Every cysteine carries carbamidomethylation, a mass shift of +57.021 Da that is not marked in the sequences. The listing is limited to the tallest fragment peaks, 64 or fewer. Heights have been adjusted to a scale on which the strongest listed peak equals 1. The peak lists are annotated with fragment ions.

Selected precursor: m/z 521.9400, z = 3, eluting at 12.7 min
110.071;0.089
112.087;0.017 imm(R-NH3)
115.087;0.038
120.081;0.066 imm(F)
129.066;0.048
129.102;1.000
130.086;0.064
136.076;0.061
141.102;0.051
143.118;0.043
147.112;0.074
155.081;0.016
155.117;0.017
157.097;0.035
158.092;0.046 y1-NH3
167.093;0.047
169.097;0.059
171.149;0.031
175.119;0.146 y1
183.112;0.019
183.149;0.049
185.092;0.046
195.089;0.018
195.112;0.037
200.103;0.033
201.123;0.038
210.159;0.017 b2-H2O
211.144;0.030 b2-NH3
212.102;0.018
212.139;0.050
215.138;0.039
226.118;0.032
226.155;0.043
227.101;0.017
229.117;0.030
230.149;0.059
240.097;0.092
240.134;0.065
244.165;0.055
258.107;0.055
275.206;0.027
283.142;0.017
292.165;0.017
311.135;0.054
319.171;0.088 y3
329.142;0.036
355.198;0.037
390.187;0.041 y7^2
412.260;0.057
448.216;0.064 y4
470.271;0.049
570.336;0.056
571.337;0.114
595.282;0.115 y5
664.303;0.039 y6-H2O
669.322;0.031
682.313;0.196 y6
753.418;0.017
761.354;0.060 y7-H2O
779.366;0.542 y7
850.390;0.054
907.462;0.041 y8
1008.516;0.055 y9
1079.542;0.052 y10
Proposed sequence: KVEQATKPSFESGR
Probability: 0.99
Modified residues: none; Calculated mass: 1562.8053 Da; Error: -4.5 ppm; Intensity explained: 35%; Bonds covered: 9 of 13; From protein: RNA-binding motif protein, X chromosome (RBMX, P38159); Species: Homo sapiens; Measured neutral mass: 1562.798 Da

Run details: Organism: Homo sapiens. Experimental condition: material: lymph node metastasis tissue; clinical group: metastatic melanoma; extract: tryptic peptides, SCX fractionated; method: nano-LC C18, Q Exactive top10 DDA; fraction: SCX fraction 500 mM KCl. Which fragmentation method? HCD.